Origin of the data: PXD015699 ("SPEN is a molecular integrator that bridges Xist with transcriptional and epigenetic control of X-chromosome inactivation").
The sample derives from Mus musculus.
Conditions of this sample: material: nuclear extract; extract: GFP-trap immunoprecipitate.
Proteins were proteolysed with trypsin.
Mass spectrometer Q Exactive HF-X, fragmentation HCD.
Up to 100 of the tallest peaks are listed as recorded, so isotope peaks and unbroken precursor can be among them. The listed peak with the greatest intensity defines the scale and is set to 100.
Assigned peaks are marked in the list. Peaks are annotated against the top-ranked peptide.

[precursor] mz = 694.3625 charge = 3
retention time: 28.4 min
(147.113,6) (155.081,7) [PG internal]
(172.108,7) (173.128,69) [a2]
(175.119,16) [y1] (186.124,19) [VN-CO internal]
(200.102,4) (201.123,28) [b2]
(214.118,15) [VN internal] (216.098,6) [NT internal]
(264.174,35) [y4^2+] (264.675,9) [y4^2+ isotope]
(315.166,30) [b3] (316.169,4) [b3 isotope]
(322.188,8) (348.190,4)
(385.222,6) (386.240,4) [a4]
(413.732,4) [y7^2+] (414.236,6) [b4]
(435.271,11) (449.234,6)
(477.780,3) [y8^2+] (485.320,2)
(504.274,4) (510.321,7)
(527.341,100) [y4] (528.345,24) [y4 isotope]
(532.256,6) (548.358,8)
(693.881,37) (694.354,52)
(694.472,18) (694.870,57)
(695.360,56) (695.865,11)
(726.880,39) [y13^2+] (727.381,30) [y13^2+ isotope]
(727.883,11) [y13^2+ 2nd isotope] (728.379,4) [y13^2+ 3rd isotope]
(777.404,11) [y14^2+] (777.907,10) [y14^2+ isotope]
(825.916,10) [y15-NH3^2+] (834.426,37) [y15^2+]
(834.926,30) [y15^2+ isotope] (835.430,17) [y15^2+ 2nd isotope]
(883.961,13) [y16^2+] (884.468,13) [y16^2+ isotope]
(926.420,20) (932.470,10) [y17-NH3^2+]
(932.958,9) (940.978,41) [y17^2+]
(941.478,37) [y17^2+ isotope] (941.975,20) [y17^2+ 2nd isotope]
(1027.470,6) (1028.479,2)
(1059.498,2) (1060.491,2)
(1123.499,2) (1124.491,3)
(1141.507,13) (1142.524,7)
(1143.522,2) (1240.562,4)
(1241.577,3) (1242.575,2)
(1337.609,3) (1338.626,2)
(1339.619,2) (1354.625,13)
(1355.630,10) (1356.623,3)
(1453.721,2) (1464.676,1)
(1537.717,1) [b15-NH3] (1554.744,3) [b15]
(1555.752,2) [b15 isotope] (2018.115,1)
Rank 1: TVNVNTPGQSEKPSDPRVR
Probability: 0.99
Mods: none | Calculated monoisotopic mass: 2080.0661 Da | Mass error: -0.2 ppm | Protein match: Zinc finger CCCH domain-containing protein 4 (Zc3h4, Q6ZPZ3) | Species: Mus musculus | Stretches of unproven order: T1-V2, P7-E11, P13-D15, P16-V18